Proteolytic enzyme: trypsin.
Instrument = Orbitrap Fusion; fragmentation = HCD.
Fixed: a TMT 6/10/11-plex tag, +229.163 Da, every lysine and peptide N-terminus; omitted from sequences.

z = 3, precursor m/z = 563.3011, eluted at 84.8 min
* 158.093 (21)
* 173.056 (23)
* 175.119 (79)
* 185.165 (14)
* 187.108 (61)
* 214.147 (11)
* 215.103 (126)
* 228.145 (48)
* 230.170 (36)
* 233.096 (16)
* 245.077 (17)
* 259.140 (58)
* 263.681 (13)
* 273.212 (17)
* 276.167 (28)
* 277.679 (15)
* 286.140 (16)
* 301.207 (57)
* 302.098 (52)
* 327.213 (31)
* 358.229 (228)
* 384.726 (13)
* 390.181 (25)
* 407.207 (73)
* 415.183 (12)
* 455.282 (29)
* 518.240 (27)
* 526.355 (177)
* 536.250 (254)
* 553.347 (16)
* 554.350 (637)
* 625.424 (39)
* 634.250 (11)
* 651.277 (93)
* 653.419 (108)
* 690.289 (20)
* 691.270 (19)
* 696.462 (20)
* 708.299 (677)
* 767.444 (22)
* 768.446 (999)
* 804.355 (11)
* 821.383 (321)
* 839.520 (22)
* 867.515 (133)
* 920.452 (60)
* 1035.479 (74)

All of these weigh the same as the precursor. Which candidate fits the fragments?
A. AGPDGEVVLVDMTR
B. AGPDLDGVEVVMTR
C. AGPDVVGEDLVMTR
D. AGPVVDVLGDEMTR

It is D, AGPVVDVLGDEMTR.

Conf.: very strong
Assignments: 158.093 (y1-NH3) | 173.056 (int GD) | 175.119 (y1) | 187.108 (int VD-CO) | 215.103 (int VD) | 230.170 (tag ion) | 233.096 (int MT) | 245.077 (int DE) | 259.140 (y2-NH3) | 273.212 (a1) | 276.167 (y2) | 286.140 (int LGD) | 301.207 (b1) | 302.098 (int GDE) | 358.229 (b2) | 390.181 (y3-NH3) | 407.207 (y3) | 415.183 (int LGDE) | 455.282 (b3) | 518.240 (y9++) | 526.355 (a4) | 536.250 (y4) | 554.350 (b4) | 625.424 (a5) | 634.250 (y5-NH3) | 651.277 (y5) | 653.419 (b5) | 690.289 (y6-H2O) | 691.270 (y6-NH3) | 708.299 (y6) | 768.446 (b6) | 804.355 (y7-NH3) | 821.383 (y7) | 839.520 (a7) | 867.515 (b7) | 920.452 (y8) | 1035.479 (y9)